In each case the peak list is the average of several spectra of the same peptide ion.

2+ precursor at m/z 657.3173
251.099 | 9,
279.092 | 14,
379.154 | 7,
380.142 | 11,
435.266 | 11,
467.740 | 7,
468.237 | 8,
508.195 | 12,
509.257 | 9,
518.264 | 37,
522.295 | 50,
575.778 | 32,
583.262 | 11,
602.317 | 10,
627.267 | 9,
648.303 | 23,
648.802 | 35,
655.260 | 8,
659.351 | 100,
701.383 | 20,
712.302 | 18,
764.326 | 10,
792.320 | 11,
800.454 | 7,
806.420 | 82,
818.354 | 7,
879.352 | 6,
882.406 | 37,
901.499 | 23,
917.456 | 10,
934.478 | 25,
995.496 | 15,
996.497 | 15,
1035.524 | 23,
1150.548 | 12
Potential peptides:
#1 YDTQFHSLFR (prob. 99%)
Modifications: none | Elemental formula: C61H84N16O17 | Calculated mass: 1312.6200 Da | Order not fixed by the main ion series: L8-R10
Peak labels: 435.266 y3+, 522.295 y4+, 659.351 y5+, 806.420 y6+, 934.478 y7+, 467.740 y7++, 1035.524 y8+, 518.264 y8++, 1150.548 y9+, 575.778 y9++, 279.092 b2+, 380.142 b3+, 508.195 b4+, 655.260 b5+, 792.320 b6+, 879.352 b7+, 917.456 y7-NH3+, 509.257 y8-H2O++, 251.099 a2+, 627.267 a5+, 764.326 a6+, 648.303 precursor-H2O++, 648.802 precursor-NH3++, 468.237 y7++ 13C

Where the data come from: The material is from Zea mays. Fragmented using CID.